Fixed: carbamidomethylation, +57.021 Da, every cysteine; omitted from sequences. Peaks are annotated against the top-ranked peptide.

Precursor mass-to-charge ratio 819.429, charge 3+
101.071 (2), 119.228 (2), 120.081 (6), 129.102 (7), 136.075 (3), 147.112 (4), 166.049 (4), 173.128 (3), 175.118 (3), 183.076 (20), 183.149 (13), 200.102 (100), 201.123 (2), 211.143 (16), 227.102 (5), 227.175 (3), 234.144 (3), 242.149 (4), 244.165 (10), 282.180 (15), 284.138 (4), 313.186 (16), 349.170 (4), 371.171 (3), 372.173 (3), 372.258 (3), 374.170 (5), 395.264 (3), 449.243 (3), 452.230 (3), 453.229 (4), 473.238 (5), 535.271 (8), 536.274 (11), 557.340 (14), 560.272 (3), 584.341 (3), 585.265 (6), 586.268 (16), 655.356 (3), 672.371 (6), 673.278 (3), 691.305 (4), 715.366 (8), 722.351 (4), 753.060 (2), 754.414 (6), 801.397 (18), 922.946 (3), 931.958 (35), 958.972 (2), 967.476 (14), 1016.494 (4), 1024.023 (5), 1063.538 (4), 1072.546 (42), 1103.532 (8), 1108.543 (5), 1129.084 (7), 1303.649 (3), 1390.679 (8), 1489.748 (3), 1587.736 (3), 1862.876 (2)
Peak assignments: 147.112 y1 +K, 244.165 y2 +P, 372.258 y3 +K, 557.340 y5 +GQ, 672.371 y6 +N(deam), 801.397 y7 +E, 1016.494 y9 +SQ, 1103.532 y10 +S, 1303.649 y12 +SL, 1390.679 y13 +S, 1489.748 y14 +V, 931.958 y17++ +PEF, 967.476 y18++ +A, 1024.023 y19++ +L, 1072.546 y20++ +P, 715.366 y20+++, 1129.084 y21++ +L, 753.060 y21+++, 200.102 b2 +AQ, 313.186 b3 +L, 129.102 y1-H2O, 242.149 y4-NH3++, 922.946 y17-H2O++, 958.972 y18-NH3++, 1063.538 y20-H2O++, 183.076 b2-NH3, 173.128 int(SL-CO), 183.149 int(LP-CO), 201.123 int(SL), 211.143 int(LP), 227.102 int(PE), 282.180 int(PLA), 374.170 int(PEF), 395.264 int(LPLA), 473.238 int(PEFV), 560.272 int(PEFVS), 101.071 Q immonium, 120.081 F immonium
Ranked matches:
1) AQLPLAPEFVSSLSSQEN(deam)GQKPK - very strong
Modifications: deamidation on N18; Matched intensity: 79%; Bonds covered: 16 of 22; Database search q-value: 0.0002; Precursor neutral mass: 2455.265 Da; Order not shown by the fragments: A1-Q2, P7-F9, S12-L13, S15-Q16, G19-Q20

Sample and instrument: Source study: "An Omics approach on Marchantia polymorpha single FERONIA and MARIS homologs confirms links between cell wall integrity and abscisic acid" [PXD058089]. Sample organism: Marchantia polymorpha. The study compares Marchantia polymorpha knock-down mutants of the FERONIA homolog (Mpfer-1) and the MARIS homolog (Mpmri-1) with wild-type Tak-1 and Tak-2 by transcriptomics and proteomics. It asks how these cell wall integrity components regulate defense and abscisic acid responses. Sample details: run type: fraction series; material: thallus with rhizoids; pooled conditions: Tak-1, Tak-2, Mpfer-1, Mpmri-1; extract: strong cation exchange fractionation; fraction: SCX fraction 7. The enzyme used for digestion was trypsin. Recorded with HCD fragmentation (instrument: Q Exactive Plus).